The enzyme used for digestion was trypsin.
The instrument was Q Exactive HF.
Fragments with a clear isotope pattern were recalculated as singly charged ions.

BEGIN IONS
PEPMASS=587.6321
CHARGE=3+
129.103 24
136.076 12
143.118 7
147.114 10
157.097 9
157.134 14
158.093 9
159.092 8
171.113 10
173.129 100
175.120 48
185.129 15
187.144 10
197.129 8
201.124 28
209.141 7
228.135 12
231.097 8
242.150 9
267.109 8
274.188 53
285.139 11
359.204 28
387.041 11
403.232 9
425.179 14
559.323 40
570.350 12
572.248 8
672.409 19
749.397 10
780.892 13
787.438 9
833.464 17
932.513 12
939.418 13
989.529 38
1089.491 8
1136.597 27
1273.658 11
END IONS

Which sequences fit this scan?
SISAEHFTTDLGVEVR
Conf.: 99%
Other candidates: none

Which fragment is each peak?
y1 = 175.120, y2 = 274.188, y3 = 403.232, y5 = 559.323, y6 = 672.409, y7 = 787.438, y9 = 989.529, y10 = 1136.597, y11 = 1273.658, y14++ = 780.892, b2 = 201.124, b10 = 1089.491, y1-NH3 = 158.093, a2 = 173.129, GV-CO internal = 129.103, LG-CO internal = 143.118, GV internal = 157.097, LG internal = 171.113, EH internal = 267.109, SAEH internal = 425.179